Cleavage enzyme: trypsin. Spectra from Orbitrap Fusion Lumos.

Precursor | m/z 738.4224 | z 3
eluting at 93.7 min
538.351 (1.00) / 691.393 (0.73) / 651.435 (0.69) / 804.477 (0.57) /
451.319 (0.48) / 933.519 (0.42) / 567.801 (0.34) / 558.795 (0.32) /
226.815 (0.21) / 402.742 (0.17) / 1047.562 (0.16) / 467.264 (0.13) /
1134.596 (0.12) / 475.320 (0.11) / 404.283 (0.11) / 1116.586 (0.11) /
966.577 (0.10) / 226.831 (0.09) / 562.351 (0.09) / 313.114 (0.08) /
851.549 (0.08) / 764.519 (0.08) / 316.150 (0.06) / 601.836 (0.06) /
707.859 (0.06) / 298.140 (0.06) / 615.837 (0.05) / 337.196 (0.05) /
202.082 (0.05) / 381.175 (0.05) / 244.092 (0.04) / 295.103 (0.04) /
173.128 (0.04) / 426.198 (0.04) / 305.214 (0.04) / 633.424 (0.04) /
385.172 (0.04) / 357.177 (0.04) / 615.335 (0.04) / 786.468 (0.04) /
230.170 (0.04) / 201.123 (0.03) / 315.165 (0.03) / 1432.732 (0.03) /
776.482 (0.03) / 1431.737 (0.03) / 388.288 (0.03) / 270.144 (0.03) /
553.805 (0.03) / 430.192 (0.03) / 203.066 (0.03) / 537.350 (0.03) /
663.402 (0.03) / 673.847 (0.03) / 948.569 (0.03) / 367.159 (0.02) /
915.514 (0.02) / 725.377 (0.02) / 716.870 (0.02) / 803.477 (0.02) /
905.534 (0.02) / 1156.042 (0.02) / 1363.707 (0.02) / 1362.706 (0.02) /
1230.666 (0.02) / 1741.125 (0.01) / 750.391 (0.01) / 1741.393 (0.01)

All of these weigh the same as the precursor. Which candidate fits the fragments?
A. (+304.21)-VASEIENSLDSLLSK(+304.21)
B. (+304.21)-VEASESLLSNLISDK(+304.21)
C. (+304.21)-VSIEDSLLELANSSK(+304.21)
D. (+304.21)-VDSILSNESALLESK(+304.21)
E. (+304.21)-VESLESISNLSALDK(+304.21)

Answer: A

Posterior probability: 99%
Assigned peaks: int. SL-CO 173.128, int. SL 201.123, int. NS 202.082, int. DS 203.066, int. EN 244.092, int. SLD-H2O 298.140, tag ion 305.214, int. NSL 315.165, int. SLD 316.150, int. IEN 357.177, b1 404.283, int. NSLD 430.192, y1 451.319, b2 475.320, y2 538.351, b3 562.351, y3-H2O 633.424, y3 651.435, a4 663.402, b4 691.393, y4 764.519, a5 776.482, b5-H2O 786.468, b5 804.477, y5 851.549, b6-H2O 915.514, b6 933.519, y6-H2O 948.569, y6 966.577, b7 1047.562, b8-H2O 1116.586, b8 1134.596, b10 1362.706, b10 13C 1363.707, b11-H2O 1431.737, b11-H2O 13C 1432.732